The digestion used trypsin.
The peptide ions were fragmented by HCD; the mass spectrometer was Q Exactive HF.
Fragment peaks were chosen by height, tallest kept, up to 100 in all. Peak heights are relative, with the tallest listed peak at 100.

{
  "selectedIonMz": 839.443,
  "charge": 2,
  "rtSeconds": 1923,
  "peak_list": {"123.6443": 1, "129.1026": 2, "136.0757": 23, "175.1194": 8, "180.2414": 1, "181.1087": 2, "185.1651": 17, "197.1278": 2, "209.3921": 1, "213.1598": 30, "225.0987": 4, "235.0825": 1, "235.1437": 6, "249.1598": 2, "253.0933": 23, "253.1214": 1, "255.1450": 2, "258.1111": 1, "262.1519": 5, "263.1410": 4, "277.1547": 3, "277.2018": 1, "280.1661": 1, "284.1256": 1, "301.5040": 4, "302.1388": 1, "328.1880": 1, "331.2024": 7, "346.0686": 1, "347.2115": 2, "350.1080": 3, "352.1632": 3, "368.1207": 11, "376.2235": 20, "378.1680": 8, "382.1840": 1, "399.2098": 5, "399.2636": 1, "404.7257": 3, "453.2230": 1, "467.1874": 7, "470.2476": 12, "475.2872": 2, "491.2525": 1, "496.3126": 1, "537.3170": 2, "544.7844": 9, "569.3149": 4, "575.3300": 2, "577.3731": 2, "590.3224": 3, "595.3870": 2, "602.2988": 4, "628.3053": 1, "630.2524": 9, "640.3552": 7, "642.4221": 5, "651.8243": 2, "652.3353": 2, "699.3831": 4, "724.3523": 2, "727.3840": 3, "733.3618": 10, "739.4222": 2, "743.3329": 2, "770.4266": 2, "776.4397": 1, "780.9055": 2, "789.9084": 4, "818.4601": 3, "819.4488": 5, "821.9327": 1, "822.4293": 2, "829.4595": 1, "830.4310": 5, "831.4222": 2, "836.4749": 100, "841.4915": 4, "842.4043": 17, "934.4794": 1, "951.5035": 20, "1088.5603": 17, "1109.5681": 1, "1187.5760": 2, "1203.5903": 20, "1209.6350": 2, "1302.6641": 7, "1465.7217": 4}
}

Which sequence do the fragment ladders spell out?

The neutral mass is 1676.871 Da for the 2+ precursor at m/z 839.443.

Beginning at water plus a proton (19.018), read the y ions from the C-terminus:
y1 175.1194: +156.1016 = R
y2 262.1519: +87.0325 = S
y3 399.2098: +137.0579 = H
y4 470.2476: +71.0378 = A
y5 569.3149: +99.0673 = V
y6 640.3552: +71.0403 = A
y7 739.4222: +99.0670 = V
y8 836.4749: +97.0527 = P
y9 951.5035: +115.0286 = D
y10 1088.5603: +137.0568 = H
y11 1203.5903: +115.0300 = D
y12 1302.6641: +99.0738 = V
y13 1465.7217: +163.0576 = Y
Mass difference, last y ion to MH+: 212.16 = tentatively L/I + V, order unknown

The b series goes from the N-terminus, and its starting value is a proton (1.007):
b2 213.1598: +212.1525 = tentatively L/I + V, order unknown
b3 376.2235: +163.0637 = Y
b4 475.2872: +99.0637 = V
b5 590.3224: +115.0352 = D
b6 727.3840: +137.0616 = H
b7 842.4043: +115.0203 = D
b ion 1109.5681: +267.1638 = a gap (residues unknown)

These steps get as far as (212.1525 Da)YVDHDPVAVAHSR, leaving the gaps open.

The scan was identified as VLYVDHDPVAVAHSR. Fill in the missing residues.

- VL: calculated 212.152, observed 212.1525
Whole peptide: calculated 1676.863 Da, measured 1676.871.

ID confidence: 0.99
Assignments: 836.4749 -> y8; 213.1598 -> b2; 136.0757 -> imm. Y; 253.0933 -> int(DH); 951.5035 -> y9; 376.2235 -> b3; 1203.5903 -> y11; 185.1651 -> a2; 842.4043 -> b7; 1088.5603 -> y10; 470.2476 -> y4; 368.1207 -> int(DHD); 733.3618 -> y13²⁺; 544.7844 -> y10²⁺; 175.1194 -> y1; 378.1680 -> int(YVD); 1302.6641 -> y12; 467.1874 -> int(VDHD); 640.3552 -> y6; 235.1437 -> int(YV-CO); 830.4310 -> precursor-H2O²⁺; 262.1519 -> y2; 819.4488 -> y8-NH3; 399.2098 -> y3; 225.0987 -> int(HS); 699.3831 -> a6; 1465.7217 -> y13; 602.2988 -> y11²⁺; 789.9084 -> y14²⁺; 569.3149 -> y5; 263.1410 -> int(YV); 727.3840 -> b6; 277.1547 -> int(LY); 352.1632 -> int(VDH); 818.4601 -> y8-H2O; 590.3224 -> b5; 739.4222 -> y7; 651.8243 -> y12²⁺; 249.1598 -> int(LY-CO); 197.1278 -> int(PV); 724.3523 -> y13-H2O²⁺; 475.2872 -> b4; 780.9055 -> y14-H2O²⁺; 575.3300 -> int(PVAVAH); 934.4794 -> y9-NH3; 491.2525 -> int(LYVD); 453.2230 -> y4-NH3; 1109.5681 -> b10; 382.1840 -> y3-NH3